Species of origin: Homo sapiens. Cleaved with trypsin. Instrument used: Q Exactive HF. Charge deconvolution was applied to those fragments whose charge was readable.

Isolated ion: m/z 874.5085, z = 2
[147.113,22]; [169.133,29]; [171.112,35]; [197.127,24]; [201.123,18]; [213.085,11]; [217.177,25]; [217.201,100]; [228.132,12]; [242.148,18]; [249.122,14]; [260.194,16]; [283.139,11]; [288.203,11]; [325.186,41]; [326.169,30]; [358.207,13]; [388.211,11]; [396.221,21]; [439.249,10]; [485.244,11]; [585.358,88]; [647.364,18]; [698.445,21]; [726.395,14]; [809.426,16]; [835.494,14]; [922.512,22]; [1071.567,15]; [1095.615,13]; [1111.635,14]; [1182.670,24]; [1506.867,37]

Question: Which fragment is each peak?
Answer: y1 147.11, b2 171.11, b3 242.15, y2 260.19, int. PVQ 325.19, int. IPD 326.17, int. APVQ 396.22, int. IPDI 439.25, y5 585.36, y11-NH3++ 647.36, y6 698.45, y7 835.49, y9 1111.64, y10 1182.67, y13 1506.87

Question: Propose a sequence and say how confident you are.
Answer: {"GLAPVQAYLHIPDIIK": "almost certain, 99%"}

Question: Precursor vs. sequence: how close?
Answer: Error -0.5 ppm vs. calculated m/z 874.5089.

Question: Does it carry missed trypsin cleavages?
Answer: None present.

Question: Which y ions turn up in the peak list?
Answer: y1, y2, y5, y6, y7, y9, y10 and y13.

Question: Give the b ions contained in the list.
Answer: b2 and b3.